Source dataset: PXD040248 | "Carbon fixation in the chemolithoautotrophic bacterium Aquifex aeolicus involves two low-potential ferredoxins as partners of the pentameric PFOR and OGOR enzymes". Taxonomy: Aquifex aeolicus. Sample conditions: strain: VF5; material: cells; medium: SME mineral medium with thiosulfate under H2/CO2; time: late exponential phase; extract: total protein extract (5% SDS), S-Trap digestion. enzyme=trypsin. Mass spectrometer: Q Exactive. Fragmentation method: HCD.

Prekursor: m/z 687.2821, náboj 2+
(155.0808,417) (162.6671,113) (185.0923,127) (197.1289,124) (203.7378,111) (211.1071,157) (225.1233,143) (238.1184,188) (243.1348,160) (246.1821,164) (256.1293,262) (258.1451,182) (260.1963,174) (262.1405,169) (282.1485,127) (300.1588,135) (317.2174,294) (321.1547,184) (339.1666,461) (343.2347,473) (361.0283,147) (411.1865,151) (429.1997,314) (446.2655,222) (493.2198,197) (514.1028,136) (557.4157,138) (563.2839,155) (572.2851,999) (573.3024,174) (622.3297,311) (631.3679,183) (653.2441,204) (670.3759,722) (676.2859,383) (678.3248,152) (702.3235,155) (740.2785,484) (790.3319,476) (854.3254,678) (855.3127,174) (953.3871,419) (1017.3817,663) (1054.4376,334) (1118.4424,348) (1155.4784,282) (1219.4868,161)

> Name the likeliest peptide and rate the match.
GPTTYNSC[Carbamidomethyl]GNM[Oxidation]R, probability 99%

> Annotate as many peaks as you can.
y_4: 493.2198
y_5: 653.2441
y_6: 740.2785
y_7: 854.3254
y_8: 1017.3817
y_9: 1118.4424
y_10: 1219.4868
b_2: 155.0808
b_3: 256.1293
y_6-CH4SO: 676.2859
y_7-CH4SO: 790.3319
y_8-CH4SO: 953.3871
y_9-CH4SO: 1054.4376
y_10-CH4SO: 1155.4784
b_3-H2O: 238.1184
b_4-H2O: 339.1666

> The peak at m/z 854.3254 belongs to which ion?
Identity of m/z 854.3254: y_7 - the last 7 residues (NSCGNMR), charge 1+.

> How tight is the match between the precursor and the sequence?
Computed m/z 687.2823, giving -0.2 ppm error.

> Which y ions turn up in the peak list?
y4, y5, y6, y7, y8, y9 and y10.